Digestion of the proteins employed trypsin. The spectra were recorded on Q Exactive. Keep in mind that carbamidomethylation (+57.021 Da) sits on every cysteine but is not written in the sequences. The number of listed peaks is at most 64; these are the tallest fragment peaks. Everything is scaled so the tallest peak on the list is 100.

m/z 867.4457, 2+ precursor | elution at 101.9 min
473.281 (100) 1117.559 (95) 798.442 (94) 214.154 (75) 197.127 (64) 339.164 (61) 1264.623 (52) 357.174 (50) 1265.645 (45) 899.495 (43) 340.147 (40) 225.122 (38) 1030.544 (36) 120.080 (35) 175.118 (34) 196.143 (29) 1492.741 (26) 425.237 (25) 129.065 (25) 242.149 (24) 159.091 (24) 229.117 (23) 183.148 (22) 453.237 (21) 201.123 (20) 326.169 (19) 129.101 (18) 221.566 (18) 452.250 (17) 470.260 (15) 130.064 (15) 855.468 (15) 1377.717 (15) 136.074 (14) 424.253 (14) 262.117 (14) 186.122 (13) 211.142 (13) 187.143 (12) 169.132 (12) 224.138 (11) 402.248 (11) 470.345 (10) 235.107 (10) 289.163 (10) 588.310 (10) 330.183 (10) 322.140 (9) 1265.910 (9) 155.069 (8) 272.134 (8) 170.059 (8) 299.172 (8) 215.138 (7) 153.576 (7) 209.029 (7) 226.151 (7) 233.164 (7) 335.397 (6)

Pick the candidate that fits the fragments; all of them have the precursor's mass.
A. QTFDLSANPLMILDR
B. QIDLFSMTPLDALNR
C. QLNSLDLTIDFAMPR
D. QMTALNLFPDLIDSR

Answer: B (QIDLFSMTPLDALNR). In terms of matched b and y ions, the counts are 1 for A, 15 for B, 3 for C and 1 for D.

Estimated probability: 99%
Peak identities: imm. F (120.080), y1 (175.118), internal-PL-CO (183.148), internal-ID-CO (201.123), internal-PL (211.142), a2 (214.154), b2-H2O (224.138), b2-NH3 (225.122), internal-ID (229.117), internal-FS (235.107), b2 (242.149), y2-NH3 (272.134), y2 (289.163), internal-ALN (299.172), internal-PLD (326.169), b3-H2O (339.164), b3-NH3 (340.147), b3 (357.174), y3 (402.248), b4-H2O (452.250), b4-NH3 (453.237), b4 (470.260), y4 (473.281), y5 (588.310), y7 (798.442), y8 (899.495), y9 (1030.544), y10 (1117.559), y11 (1264.623), y12 (1377.717), y13 (1492.741)